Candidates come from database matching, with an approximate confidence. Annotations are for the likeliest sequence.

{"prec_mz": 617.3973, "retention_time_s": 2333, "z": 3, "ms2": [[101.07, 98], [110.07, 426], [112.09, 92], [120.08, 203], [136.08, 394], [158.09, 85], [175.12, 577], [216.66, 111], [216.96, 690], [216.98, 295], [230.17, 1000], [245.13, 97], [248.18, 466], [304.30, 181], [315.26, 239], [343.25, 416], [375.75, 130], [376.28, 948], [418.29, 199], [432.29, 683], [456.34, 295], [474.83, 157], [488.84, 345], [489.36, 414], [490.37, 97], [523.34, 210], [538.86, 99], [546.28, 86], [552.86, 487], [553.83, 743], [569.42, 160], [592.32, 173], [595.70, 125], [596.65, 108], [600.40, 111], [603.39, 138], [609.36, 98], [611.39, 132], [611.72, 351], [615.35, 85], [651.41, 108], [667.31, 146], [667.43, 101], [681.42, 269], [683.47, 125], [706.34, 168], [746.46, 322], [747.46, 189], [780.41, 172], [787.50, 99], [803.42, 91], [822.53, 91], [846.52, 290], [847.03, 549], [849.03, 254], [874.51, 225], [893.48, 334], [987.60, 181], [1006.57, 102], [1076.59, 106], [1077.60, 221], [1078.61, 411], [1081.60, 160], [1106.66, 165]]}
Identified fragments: 376.28 is y1; 489.36 is y2; 746.46 is y4; 874.51 is y5; 987.60 is y6; 375.75 is b2^2; 432.29 is b3^2; 488.84 is b4^2; 552.86 is b5^2; 681.42 is b7^2; 600.40 is y3-NH3; 611.39 is precursor-H2O^3; 611.72 is precursor-NH3^3; 101.07 is Q immonium; 136.08 is Y immonium; 230.17 is intact tag
Interpretation: [TMT6plex]-K[TMT6plex]YLLQEQLK[TMT6plex]
Certainty: 99%
Formula: C78[13C]12H151N16[15N]3O21 | Theoretical neutral mass: 1849.1646 Da | Precursor error: +3.0 ppm | Explained intensity: 37% | Cleavages seen: 6 of 8 | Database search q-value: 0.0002 | Protein: Lon protease homolog, mitochondrial (Lonp1, Q924S5) | Observed mass: 1849.170 Da | Order taken from the database: K1-Y2, E6-Q7
Another precursor seems to contribute: [TMT6plex]-ILLGGYQSR, charge 2, m/z 618.37; its peaks: 175.12 is y1; 456.34 is b2; 569.42 is b3; 683.47 is b5; 780.41 is y7; 893.48 is y8

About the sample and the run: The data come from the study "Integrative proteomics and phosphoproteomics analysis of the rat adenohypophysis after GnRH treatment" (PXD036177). The biological material was derived from Rattus norvegicus. Sample conditions: material: adenohypophysis; multiplexed conditions: negative control and GnRH (gonadorelin) treated. Proteins were digested with trypsin. For these measurements the instrument was Q Exactive HF and fragmentation was done by HCD.